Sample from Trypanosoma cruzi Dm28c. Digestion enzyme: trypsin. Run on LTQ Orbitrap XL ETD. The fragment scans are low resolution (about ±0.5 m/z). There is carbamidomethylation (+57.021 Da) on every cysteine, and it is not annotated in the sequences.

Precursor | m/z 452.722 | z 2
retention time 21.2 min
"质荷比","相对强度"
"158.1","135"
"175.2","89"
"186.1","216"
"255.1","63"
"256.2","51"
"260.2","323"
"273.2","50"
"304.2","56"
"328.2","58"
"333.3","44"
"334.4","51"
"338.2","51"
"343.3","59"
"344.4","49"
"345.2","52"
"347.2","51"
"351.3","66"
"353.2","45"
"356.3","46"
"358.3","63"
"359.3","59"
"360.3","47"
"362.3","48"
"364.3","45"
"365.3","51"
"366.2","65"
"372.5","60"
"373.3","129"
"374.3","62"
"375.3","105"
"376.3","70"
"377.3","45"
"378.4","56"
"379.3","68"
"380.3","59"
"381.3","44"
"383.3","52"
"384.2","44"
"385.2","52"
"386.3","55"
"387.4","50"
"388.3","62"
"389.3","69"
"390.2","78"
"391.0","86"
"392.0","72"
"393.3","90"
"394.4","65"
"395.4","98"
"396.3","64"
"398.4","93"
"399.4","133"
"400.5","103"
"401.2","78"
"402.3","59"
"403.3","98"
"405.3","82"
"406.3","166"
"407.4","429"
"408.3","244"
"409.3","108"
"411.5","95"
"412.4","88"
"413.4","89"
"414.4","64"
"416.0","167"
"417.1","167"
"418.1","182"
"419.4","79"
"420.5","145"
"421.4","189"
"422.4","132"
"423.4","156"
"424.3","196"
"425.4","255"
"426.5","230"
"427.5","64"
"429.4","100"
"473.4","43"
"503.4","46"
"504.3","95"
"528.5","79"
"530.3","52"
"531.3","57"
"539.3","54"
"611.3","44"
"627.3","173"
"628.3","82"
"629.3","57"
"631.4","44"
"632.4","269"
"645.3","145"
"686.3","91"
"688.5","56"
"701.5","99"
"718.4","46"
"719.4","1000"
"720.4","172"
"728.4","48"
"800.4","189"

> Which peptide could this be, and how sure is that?
NASQEDIK - 0.99

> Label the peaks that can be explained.
a2+ = 158.1, b2+ = 186.1, b3-H2O+ = 255.1, y2+ = 260.2, b3+ = 273.2, y3+ = 375.3, y4+ = 504.3, b5+ = 530.3, b6-H2O+ = 627.3, y5+ = 632.4, b6+ = 645.3, y6+ = 719.4, y6+ isotope = 720.4

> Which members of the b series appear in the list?
b2, b3, b5 and b6.

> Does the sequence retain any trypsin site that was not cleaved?
Missed sites: 0.